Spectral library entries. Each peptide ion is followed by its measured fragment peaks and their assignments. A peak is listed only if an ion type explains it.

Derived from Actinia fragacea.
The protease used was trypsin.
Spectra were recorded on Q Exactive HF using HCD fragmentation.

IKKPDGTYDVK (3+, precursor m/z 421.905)
```
(101.108,4) "immonium K"
(129.103,100) "y1-H2O"
(130.087,24) "y1-NH3"
(136.076,27) "immonium Y"
(147.113,41) "y1"
(228.171,3) "y2-H2O"
(246.182,29) "y2"
(390.185,28) "y7-H2O^2+"
(511.761,4) "y9^2+"
(524.272,4) "y4"
(566.802,4) "y10-H2O^2+"
(575.809,4) "y10^2+"
(649.248,8) "internal PDGTYD"
(682.343,7) "y6"
(894.421,25) "y8"
```
How sure: 0.99

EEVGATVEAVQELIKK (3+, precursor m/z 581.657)
```
(101.072,16) "immonium Q"
(102.056,47) "a1"
(129.066,21) "internal GA"
(129.103,65) "y1-H2O"
(130.087,18) "y1-NH3"
(147.113,42) "y1"
(157.098,23) "internal VG"
(173.093,13) "internal AT"
(173.129,75) "internal TV-CO"
(183.113,16) "internal TV-H2O"
(201.124,59) "internal TV"
(212.103,31) "internal GAT-H2O"
(228.135,16) "internal VQ"
(229.119,22) "internal EV"
(230.114,50) "internal GAT"
(231.098,66) "a2"
(241.082,60) "b2-H2O"
(259.093,58) "b2"
(275.208,43) "y2"
(300.156,11) "internal VEA"
(329.182,20) "internal VGAT"
(340.151,31) "b3-H2O"
(371.193,10) "internal QEL"
(388.292,17) "y3"
(397.172,28) "b4-H2O"
(428.214,11) "internal EAVQ"
(501.375,15) "y4"
(520.312,12) "y9-H2O^2+"
(529.316,18) "y9^2+"
(578.850,25) "y10^2+"
(629.375,29) "y11^2+"
(664.893,17) "y12^2+"
(684.401,14) "y13-H2O^2+"
(693.404,54) "y13^2+"
(741.453,14) "y6-NH3"
(742.937,10) "y14^2+"
(743.441,12) "y14^2+ isotope"
(758.477,40) "y6"
(857.546,41) "y7"
(928.582,66) "y8"
(1039.613,10) "y9-H2O"
(1057.625,100) "y9"
(1156.693,21) "y10"
```
How sure: 0.99